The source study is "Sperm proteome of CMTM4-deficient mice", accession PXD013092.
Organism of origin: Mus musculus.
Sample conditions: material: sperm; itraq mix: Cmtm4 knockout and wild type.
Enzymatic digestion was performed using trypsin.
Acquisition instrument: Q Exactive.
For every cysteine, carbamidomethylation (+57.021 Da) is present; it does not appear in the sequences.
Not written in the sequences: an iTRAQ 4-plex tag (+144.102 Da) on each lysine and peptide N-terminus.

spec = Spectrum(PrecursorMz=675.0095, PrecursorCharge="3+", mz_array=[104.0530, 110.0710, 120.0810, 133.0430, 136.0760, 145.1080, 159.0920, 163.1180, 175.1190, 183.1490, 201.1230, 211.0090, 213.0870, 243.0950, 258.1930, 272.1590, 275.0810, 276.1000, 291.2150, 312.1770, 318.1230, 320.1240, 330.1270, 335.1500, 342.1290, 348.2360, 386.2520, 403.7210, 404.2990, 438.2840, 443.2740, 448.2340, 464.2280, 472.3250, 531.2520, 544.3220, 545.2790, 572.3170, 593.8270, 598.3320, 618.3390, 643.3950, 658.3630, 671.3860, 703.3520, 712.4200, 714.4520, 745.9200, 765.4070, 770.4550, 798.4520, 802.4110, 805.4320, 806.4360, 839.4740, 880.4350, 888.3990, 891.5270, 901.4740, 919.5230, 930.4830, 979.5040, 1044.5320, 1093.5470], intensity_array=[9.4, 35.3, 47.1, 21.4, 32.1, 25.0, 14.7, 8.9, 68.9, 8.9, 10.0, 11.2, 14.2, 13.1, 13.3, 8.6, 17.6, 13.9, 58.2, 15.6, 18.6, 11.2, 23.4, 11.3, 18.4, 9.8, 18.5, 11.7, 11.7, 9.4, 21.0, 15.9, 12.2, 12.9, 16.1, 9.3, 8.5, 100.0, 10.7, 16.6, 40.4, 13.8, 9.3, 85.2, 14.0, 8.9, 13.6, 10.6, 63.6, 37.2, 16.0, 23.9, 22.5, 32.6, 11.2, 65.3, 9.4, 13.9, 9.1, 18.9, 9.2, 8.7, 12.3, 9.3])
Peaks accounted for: 120.0810 (F immonium), 133.0430 (C(cam) immonium), 145.1080 (tag ion), 175.1190 (y1), 258.1930 (b1), 275.0810 (CN internal), 318.1230 (y2-NH3), 320.1240 (DFG internal), 335.1500 (y2), 443.2740 (b3), 448.2340 (y3), 544.3220 (a4), 572.3170 (b4), 618.3390 (y5), 643.3950 (a5), 671.3860 (b5), 765.4070 (y6), 770.4550 (b6), 880.4350 (y7), 930.4830 (b7), 979.5040 (y8), 1044.5320 (b8), 1093.5470 (y9)
Proposed peptides: {"LGQEVVCNVDFGLICR": "high"}
Mods: only the fixed ones
Monoisotopic mass: 2022.0149 Da
Bonds covered: 13 of 15
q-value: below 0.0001
Taxon: Mus musculus
Measured neutral mass: 2022.007 Da